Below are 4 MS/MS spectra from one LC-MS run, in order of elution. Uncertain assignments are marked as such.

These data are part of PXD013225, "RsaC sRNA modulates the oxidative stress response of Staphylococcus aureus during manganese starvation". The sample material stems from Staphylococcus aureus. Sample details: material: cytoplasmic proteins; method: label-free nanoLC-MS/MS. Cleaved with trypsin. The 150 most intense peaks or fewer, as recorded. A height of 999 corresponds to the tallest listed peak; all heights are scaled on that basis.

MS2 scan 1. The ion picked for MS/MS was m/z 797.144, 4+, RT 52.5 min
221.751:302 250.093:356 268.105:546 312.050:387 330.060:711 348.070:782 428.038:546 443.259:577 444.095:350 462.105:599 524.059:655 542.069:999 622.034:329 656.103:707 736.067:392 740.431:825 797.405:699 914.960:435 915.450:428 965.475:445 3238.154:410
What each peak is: none
Peptide call: not identified
Measured neutral mass: 3184.547 Da

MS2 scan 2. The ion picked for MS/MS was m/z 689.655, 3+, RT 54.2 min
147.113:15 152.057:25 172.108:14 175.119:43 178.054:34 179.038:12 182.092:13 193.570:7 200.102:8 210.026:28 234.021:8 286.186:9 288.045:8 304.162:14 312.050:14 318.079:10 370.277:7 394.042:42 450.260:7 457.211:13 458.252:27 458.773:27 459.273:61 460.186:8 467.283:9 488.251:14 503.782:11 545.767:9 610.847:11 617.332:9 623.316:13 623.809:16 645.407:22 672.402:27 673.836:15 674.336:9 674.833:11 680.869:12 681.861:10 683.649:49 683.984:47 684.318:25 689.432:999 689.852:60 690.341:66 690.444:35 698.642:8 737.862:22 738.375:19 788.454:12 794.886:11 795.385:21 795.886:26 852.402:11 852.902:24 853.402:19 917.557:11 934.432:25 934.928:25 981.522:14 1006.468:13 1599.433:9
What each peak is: none
Peptide call: unassigned
Measured neutral mass: 2065.943 Da

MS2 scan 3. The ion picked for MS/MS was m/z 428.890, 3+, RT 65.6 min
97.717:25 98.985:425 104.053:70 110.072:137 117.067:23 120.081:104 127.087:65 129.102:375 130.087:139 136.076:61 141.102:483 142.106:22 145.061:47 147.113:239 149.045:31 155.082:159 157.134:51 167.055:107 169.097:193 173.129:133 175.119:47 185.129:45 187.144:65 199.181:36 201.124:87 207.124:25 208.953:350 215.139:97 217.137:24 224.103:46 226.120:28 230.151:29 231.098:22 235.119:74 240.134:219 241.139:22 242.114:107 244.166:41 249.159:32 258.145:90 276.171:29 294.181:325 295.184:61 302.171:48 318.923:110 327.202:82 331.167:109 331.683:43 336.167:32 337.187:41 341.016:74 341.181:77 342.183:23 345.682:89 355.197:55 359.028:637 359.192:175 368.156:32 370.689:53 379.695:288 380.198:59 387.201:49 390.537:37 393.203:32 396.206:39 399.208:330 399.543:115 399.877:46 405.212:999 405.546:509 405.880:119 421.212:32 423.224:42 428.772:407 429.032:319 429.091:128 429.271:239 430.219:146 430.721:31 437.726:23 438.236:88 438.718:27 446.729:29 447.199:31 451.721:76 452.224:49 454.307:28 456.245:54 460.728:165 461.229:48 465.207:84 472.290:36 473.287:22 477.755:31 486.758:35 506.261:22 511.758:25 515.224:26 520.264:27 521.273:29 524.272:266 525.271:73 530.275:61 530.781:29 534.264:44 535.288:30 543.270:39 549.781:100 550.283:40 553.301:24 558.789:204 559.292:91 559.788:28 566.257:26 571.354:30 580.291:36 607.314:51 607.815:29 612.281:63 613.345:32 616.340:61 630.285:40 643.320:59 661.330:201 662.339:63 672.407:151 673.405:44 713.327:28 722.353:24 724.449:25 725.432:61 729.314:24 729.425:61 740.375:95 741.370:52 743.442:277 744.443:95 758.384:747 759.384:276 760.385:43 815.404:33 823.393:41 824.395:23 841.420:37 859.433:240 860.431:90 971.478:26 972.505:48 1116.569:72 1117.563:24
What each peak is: none
Peptide call: not identified
Measured neutral mass: 1283.648 Da

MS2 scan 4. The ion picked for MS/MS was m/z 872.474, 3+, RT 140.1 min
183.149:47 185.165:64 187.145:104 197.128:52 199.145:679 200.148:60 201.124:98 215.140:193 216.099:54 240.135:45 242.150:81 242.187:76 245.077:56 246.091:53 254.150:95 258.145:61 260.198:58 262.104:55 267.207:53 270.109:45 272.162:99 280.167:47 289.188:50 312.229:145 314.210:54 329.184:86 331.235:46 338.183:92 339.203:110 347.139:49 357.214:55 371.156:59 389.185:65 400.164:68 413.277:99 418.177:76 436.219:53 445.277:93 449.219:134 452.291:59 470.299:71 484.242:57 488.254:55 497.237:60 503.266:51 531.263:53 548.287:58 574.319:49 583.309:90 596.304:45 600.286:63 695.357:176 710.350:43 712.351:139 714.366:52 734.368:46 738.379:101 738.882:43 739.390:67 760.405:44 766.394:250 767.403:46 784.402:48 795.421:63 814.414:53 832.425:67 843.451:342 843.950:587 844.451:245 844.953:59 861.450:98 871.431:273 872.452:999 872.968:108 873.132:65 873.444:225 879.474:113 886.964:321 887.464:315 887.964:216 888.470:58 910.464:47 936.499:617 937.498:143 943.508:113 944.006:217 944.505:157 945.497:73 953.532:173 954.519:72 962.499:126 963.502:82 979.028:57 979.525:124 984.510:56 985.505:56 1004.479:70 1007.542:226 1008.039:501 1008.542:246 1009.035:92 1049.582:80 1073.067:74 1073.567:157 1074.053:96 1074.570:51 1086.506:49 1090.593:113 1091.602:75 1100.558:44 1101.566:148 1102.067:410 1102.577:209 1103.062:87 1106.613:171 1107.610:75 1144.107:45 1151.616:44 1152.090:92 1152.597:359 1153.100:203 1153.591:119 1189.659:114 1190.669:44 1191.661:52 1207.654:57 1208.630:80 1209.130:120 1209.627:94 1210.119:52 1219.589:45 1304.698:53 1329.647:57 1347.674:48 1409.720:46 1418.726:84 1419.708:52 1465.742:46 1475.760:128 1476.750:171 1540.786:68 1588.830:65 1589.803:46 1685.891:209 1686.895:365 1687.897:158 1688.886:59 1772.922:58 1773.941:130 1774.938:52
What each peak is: none
Peptide call: no reliable match
Measured neutral mass: 2614.400 Da
Seems to contain ions of: IKPGDTIVEPTSGNTGIGLAFVC(cam)AAK (3+, m/z 872.80): 242.187 b2, 289.188 y3, 449.219 y4, 548.287 y5, 695.357 y6, 766.394 y7, 879.474 y8, 936.499 y9, 953.532 b9, 1049.582 y10, 1207.654 y12, 1409.720 b14, 1465.742 y15